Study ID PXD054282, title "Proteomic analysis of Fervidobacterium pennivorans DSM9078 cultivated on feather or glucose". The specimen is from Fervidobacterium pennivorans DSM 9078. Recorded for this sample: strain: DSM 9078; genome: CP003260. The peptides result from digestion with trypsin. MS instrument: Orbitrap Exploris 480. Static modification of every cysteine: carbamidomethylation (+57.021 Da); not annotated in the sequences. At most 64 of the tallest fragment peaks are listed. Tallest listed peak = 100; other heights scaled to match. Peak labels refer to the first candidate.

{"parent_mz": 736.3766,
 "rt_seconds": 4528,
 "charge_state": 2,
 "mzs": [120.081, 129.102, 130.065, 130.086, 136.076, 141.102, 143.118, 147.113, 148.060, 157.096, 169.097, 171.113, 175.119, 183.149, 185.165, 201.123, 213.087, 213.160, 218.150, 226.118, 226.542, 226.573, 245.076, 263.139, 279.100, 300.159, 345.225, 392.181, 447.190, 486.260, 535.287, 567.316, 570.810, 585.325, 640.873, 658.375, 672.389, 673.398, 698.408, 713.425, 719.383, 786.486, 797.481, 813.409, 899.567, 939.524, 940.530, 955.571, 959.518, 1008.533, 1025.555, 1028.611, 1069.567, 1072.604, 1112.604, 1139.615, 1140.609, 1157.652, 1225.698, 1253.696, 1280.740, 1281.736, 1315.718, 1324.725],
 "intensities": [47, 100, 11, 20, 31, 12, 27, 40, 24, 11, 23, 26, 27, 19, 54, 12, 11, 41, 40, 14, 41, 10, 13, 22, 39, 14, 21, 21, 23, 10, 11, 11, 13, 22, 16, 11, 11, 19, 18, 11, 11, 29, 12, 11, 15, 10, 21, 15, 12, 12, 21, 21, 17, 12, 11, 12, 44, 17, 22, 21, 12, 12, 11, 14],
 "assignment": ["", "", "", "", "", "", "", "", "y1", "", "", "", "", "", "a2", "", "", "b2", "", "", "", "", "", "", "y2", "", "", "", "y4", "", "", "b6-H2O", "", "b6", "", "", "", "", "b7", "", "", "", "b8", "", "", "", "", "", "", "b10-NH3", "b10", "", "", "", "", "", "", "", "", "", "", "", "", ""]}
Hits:
1. VIATAELVNNPAME (secure)
Calculated mass: 1470.7388 Da; Precursor mass error: -0.1 ppm; Bonds covered: 7 of 13; Source protein: Vitamin B12-dependent ribonucleotide reductase (Ferpe_0850, H9UBS3); Position in protein: 56-69; Measured neutral mass: 1470.739 Da; Specificity: one end was not made by the enzyme; Residues whose order the peaks leave open: V1-I2, A3-E6, P11-A12